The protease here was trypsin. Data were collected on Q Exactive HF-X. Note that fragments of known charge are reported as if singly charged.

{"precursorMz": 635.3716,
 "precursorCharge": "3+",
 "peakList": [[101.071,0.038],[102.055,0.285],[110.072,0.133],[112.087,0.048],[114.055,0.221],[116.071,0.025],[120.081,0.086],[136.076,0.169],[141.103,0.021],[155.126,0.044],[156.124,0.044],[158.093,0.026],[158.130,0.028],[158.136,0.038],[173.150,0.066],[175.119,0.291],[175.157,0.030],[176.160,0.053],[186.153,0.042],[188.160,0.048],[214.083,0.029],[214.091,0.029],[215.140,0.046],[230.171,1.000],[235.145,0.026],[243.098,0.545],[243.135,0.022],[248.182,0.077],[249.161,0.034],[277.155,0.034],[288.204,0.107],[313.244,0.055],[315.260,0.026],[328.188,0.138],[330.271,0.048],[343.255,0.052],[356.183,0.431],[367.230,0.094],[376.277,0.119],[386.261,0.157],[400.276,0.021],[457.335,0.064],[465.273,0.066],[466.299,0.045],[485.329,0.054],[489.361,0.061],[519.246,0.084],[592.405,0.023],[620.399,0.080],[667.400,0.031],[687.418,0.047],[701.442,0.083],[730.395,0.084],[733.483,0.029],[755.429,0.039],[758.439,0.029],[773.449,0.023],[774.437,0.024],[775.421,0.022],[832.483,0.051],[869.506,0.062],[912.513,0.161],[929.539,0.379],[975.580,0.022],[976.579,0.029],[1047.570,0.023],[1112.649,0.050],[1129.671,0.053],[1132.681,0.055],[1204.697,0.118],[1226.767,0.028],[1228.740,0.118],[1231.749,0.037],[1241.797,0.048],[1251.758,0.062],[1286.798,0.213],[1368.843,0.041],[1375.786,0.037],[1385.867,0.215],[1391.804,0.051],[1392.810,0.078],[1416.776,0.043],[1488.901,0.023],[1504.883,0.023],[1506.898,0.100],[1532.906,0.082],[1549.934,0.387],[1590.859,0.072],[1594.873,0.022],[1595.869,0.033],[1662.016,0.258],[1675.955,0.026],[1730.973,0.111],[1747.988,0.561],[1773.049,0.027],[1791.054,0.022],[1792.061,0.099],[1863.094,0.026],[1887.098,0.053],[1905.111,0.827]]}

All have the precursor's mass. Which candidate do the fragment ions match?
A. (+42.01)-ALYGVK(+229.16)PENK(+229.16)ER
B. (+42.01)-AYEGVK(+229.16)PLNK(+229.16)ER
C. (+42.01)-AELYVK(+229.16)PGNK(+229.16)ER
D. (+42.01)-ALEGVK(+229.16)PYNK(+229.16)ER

The answer is C. The number of matched b and y ions is 3 for A, 3 for B, 13 for C and 5 for D.

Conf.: almost certain, 99%
What each peak is:
immonium E 102.055
immonium R-17 112.087
b1 114.055
immonium Y 136.076
y1-17 158.093
y1 175.119
intact tag 230.171
b2 243.098
a3 328.188
b3 356.183
y6^2+ 465.273
b4 519.246
internal-YVK(+229.16) 620.399
internal-LYVK(+229.16) 733.483
internal-PGNK(+229.16)E 755.429
y4-17 758.439
y5 832.483
y6-17 912.513
y6 929.539
b6 975.580
y7 1286.798
y8-17 1368.843
y8 1385.867
y10 1662.016
y11-18 1773.049
y11 1791.054